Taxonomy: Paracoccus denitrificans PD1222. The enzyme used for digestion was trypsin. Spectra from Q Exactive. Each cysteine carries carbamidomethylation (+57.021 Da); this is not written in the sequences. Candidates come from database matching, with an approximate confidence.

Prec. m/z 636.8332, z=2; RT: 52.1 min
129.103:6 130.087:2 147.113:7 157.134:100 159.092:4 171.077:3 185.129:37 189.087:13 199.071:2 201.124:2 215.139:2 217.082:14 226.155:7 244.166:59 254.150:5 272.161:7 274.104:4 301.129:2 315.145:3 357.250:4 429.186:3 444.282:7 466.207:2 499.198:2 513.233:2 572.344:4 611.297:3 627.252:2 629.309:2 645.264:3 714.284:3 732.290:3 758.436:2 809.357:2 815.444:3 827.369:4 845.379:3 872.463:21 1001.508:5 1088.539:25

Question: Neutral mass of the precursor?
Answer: Multiplying (m/z − 1.00728) by 2 gives a neutral mass of 1271.652 Da.

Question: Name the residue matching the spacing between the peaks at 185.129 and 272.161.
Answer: Here the gap is 87.032, a match for serine (S) with its residue mass of 87.032.

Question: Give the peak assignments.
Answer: 147.113 = y(1), 244.166 = y(2), 357.250 = y(3), 444.282 = y(4), 572.344 = y(5), 815.444 = y(7), 872.463 = y(8), 1001.508 = y(9), 1088.539 = y(10), 185.129 = b(2), 272.161 = b(3), 129.103 = y(1)-H2O, 130.087 = y(1)-NH3, 226.155 = y(2)-H2O, 254.150 = b(3)-H2O, 157.134 = a(2), 189.087 = internal SE-CO, 199.071 = internal SE-H2O, 201.124 = internal IS, 217.082 = internal SE, 274.104 = internal SEG, 301.129 = internal GGW, 315.145 = internal WQ, 429.186 = internal GGWQ, 159.092 = immonium W

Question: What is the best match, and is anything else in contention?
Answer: AISEGGWQSIPK
Probability: 99%
Also possible: none

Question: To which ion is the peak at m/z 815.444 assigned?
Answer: m/z 815.444 represents y(7), namely the last 7 residues (GWQSIPK), charge 1+.

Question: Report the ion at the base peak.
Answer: The signal at m/z 157.134 is annotated a(2): the first 2 residues (AI), charge 1+, minus CO.